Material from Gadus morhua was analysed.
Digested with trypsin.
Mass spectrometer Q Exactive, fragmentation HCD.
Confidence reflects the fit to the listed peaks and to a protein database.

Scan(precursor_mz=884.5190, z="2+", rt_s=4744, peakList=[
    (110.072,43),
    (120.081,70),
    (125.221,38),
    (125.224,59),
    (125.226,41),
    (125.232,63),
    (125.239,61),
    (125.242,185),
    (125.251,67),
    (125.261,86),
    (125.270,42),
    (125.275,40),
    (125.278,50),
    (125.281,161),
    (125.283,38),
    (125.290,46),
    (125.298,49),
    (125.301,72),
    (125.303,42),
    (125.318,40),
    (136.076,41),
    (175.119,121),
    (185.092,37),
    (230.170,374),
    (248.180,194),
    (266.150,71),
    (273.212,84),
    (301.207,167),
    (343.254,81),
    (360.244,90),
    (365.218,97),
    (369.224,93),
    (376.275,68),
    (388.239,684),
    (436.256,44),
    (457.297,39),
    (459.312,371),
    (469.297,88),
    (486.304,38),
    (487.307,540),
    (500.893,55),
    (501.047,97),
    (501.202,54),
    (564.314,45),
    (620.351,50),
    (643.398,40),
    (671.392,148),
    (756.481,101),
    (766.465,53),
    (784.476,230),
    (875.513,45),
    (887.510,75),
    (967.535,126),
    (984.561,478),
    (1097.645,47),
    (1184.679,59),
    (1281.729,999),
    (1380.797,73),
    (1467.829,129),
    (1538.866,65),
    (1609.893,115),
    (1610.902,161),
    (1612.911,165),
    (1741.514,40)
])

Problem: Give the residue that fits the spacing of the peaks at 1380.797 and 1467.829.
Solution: The spacing of 87.032 matches serine (S), whose residue mass is 87.032.

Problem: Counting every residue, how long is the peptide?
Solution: 15 amino acid residues.

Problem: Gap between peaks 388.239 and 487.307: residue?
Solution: Measured gap 99.068 versus residue mass 99.068: a match to valine (V).

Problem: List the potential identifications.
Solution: [TMT6plex]-ASVPSLPPAVAQFVR (0.99)

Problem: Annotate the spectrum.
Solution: 1281.73 y12, 388.24 b2, 487.31 b3, 984.56 y9, 230.17 cleaved tag, 459.31 a3, 784.48 b6, 301.21 b1, 671.39 b5, 1467.83 y14, 967.54 y9-17, 175.12 y1, 756.48 a6, 365.22 int. PPAV, 360.24 a2, 469.30 b3-18, 273.21 a1, 887.51 y8, 1380.80 y13, 266.15 int. PPA, 120.08 F immonium, 1184.68 y11, 766.47 b6-18, 620.35 y5, 1097.65 y10, 875.51 precursor-18^2, 564.31 int. PPAVAQ, 436.26 int. PPAVA, 643.40 a5, 185.09 int. PS

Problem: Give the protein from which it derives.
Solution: phosphoenolpyruvate carboxykinase (GTP) (A0A8C5AM35), residues 31 to 45 (shared; other genes: 2).

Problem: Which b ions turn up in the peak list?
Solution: b1, b2, b3, b5 and b6.

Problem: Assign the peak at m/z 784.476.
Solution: m/z 784.476: b6, the first 6 residues (ASVPSL), charge 1+.

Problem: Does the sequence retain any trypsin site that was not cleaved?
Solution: None present.